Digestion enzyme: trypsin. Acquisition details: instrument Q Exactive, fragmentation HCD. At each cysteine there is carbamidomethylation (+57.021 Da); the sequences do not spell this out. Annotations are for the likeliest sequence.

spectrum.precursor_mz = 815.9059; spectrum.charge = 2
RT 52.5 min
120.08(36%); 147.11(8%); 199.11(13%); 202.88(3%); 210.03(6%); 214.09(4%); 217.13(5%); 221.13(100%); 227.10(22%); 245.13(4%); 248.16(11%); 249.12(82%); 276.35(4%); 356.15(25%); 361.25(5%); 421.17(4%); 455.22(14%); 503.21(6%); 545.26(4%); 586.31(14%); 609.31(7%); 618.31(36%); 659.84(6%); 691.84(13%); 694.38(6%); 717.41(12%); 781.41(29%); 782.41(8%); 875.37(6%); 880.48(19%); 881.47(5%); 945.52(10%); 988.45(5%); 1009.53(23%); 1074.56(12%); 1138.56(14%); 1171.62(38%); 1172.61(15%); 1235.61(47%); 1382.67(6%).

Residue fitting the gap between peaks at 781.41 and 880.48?
Gap of 99.07 observed, consistent with residue mass 99.07 for valine (V).

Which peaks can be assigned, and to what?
{"immonium F": 120.08, "y(1)": 147.11, "PE-CO internal": 199.11, "FP-CO internal": 217.13, "a(2)": 221.13, "PE internal": 227.10, "FP internal": 245.13, "y(2)": 248.16, "b(2)": 249.12, "PEE internal": 356.15, "y(3)": 361.25, "VSSM[Oxidation] internal": 421.17, "PEEV internal": 455.22, "FPEE internal": 503.21, "y(11)-CH4SO++": 586.31, "y(11)-H2O++": 609.31, "y(11)++": 618.31, "y(12)++": 691.84, "y(6)": 694.38, "y(7)-CH4SO": 717.41, "y(7)": 781.41, "y(8)": 880.48, "y(9)": 1009.53, "y(10)-CH4SO": 1074.56, "y(10)": 1138.56, "y(11)-CH4SO": 1171.62, "y(11)": 1235.61}

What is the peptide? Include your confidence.
#1 TFFPEEVSSM[Oxidation]VLTK, 0.99

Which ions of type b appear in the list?
b2.

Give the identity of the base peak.
Ion: a(2). m/z: 221.13. Corresponds to the first 2 residues (TF), charge 1+, minus CO.

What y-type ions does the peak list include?
y1, y2, y3, y6, y7, y8, y9, y10, y11 and y12.

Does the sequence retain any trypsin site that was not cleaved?
None present.